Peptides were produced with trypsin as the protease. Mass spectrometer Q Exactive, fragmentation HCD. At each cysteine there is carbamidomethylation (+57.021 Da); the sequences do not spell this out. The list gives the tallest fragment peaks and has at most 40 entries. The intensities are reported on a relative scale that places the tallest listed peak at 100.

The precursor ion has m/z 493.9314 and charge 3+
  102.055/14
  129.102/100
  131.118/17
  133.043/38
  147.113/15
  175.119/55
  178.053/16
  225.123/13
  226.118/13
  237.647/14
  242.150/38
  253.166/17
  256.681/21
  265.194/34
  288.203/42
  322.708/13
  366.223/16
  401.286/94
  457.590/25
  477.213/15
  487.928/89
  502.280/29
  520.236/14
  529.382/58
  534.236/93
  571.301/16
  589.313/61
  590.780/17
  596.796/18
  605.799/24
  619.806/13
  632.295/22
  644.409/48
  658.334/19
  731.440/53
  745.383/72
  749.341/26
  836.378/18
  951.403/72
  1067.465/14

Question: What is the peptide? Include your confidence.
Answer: LRTMSCSDKILR - 0.99

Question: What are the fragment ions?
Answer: 133.043 immonium C(cam) | 175.119 y1 | 253.166 b2-NH3 | 256.681 y4-NH3++ | 265.194 y4++ | 288.203 y2 | 322.708 y5++ | 366.223 y6++ | 401.286 y3 | 487.928 precursor-H2O+++ | 502.280 b4 | 529.382 y4 | 571.301 b5-H2O | 589.313 b5 | 596.796 b10++ | 605.799 y10++ | 644.409 y5 | 731.440 y6 | 749.341 b6 | 836.378 b7 | 951.403 b8

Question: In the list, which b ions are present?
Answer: b4, b5, b6, b7, b8 and b10.

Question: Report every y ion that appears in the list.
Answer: y1, y2, y3, y4, y5, y6 and y10.

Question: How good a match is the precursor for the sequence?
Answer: Calculation gives m/z 493.9305, hence an error of +1.8 ppm.